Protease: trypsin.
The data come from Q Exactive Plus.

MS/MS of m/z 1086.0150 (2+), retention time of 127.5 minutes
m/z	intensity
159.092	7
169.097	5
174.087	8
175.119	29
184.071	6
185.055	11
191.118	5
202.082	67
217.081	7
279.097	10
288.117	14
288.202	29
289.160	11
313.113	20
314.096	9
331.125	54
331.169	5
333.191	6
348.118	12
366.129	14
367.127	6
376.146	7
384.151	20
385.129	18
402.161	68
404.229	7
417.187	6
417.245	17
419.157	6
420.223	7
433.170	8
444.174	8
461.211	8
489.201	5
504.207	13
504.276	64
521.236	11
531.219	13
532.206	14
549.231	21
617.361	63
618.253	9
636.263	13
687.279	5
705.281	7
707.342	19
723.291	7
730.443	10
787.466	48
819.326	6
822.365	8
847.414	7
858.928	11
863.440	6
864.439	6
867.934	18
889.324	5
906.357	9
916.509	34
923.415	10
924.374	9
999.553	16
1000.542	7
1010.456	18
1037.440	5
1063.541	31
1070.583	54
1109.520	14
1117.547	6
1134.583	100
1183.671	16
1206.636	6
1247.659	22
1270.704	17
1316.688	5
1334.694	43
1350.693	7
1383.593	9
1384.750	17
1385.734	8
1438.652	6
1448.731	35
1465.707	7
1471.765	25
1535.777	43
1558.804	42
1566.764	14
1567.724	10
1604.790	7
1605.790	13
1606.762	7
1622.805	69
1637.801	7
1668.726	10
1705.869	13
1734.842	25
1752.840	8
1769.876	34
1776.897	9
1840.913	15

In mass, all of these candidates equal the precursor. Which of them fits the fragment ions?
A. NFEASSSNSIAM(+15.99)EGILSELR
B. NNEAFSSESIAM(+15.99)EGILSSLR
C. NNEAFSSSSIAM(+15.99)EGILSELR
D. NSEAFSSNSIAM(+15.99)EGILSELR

Best fit: D

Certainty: 99%
Assigned peaks:
* 174.087 = a2
* 175.119 = y1
* 184.071 = b2-H2O
* 185.055 = b2-NH3
* 202.082 = b2
* 217.081 = int SE
* 288.117 = int SEA
* 288.202 = y2
* 313.113 = b3-H2O
* 314.096 = b3-NH3
* 331.125 = b3
* 376.146 = int SSNS
* 384.151 = b4-H2O
* 385.129 = b4-NH3
* 402.161 = b4
* 417.245 = y3
* 504.276 = y4
* 521.236 = a5
* 531.219 = b5-H2O
* 532.206 = b5-NH3
* 549.231 = b5
* 617.361 = y5
* 618.253 = b6-H2O
* 636.263 = b6
* 705.281 = b7-H2O
* 723.291 = b7
* 730.443 = y6
* 787.466 = y7
* 819.326 = b8-H2O
* 906.357 = b9-H2O
* 916.509 = y8
* 924.374 = b9
* 1037.440 = b10
* 1063.541 = y9
* 1070.583 = y10-CH4SO
* 1117.547 = y10-NH3
* 1134.583 = y10
* 1183.671 = y11-CH4SO
* 1247.659 = y11
* 1270.704 = y12-CH4SO
* 1316.688 = y12-H2O
* 1334.694 = y12
* 1384.750 = y13-CH4SO
* 1448.731 = y13
* 1471.765 = y14-CH4SO
* 1535.777 = y14
* 1558.804 = y15-CH4SO
* 1604.790 = y15-H2O
* 1605.790 = y15-NH3
* 1622.805 = y15
* 1705.869 = y16-CH4SO
* 1752.840 = y16-NH3
* 1769.876 = y16
* 1840.913 = y17